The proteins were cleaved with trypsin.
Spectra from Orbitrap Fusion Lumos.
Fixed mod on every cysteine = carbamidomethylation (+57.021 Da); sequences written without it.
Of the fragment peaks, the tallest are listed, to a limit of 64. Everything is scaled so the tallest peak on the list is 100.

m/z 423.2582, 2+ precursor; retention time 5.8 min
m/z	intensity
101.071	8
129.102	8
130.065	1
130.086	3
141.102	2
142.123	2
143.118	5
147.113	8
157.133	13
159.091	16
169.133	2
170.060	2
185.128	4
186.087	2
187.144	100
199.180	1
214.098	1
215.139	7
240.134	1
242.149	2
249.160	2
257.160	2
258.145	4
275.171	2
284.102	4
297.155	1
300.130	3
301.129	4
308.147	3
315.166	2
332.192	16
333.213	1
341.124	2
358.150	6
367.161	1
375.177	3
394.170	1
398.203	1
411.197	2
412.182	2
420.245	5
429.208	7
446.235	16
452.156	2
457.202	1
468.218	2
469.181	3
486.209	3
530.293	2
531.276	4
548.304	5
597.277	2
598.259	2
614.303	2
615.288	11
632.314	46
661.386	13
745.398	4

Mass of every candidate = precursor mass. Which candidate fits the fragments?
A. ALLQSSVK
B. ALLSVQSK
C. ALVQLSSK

Answer: A, ALLQSSVK. Count of matched b and y ions: 6 for A, 4 for B and 3 for C.

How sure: 99%
Peak labels: a2 157.133; y6 661.386; imm Q 101.071; y1 147.113; y1-H2O 129.102; y4 420.245; y5 548.304; y5-NH3 531.276; b2 185.128; y1-NH3 130.086; y5-H2O 530.293; y3 333.213